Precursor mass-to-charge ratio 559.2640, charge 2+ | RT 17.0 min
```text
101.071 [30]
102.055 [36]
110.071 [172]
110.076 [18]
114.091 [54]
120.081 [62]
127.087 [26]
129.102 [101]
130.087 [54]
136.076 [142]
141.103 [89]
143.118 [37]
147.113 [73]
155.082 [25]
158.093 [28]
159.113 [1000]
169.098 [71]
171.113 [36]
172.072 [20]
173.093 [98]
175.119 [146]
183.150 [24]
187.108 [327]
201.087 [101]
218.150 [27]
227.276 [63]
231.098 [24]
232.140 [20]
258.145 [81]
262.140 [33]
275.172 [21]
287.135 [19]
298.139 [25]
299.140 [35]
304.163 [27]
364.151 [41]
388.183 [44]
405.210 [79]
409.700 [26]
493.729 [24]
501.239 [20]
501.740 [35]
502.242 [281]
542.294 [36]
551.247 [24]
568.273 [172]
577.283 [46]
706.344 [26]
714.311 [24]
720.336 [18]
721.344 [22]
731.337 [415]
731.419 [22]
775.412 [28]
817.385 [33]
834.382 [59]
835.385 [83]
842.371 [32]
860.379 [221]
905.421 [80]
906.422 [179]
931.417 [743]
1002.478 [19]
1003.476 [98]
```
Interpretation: SVAEYYTER, 0.99
PTMs: none
Theoretical neutral mass: 1116.5088 Da
Matched intensity: 65%
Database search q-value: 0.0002
Measured neutral mass: 1116.513 Da
Cleavage: one end was not made by the enzyme
Residues the ladder does not order: S1-V2
Identified fragments:
- 159.113: a(2)
- 931.417: y(7)
- 731.337: y(5)
- 187.108: b(2)
- 860.379: y(6)
- 568.273: y(4)
- 175.119: y(1)
- 136.076: imm. Y
- 201.087: int. AE
- 173.093: int. AE-CO
- 258.145: b(3)
- 405.210: y(3)
- 169.098: b(2)-H2O
- 388.183: y(3)-NH3
- 364.151: int. AEY
- 143.118: int. VA-CO
- 171.113: int. VA
- 102.055: imm. E
- 842.371: y(6)-H2O
- 158.093: y(1)-NH3
- 304.163: y(2)
- 714.311: y(5)-NH3
- 231.098: int. TE
- 551.247: y(4)-NH3
- 287.135: y(2)-NH3

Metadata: The proteins underwent trypsin digestion. Fragmentation mode: HCD.